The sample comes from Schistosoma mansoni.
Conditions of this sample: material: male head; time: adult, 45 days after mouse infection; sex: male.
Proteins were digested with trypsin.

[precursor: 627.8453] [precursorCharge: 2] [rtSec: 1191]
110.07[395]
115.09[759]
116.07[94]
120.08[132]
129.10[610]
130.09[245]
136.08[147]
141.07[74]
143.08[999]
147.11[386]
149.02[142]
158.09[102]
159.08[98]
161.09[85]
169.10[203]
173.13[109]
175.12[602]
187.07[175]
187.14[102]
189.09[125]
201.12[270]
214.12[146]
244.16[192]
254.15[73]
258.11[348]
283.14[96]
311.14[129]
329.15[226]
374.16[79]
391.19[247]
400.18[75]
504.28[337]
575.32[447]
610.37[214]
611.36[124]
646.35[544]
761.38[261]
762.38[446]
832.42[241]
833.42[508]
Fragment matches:
m/z 147.11: y1 +K
m/z 189.09: b2 +ST
m/z 129.10: y1-H2O
m/z 130.09: y1-NH3
m/z 575.32: y10-H2O^2
m/z 161.09: a2
m/z 110.07: Imm-H
Possible peptides:
1. STLNSHQQLVK, probability 60%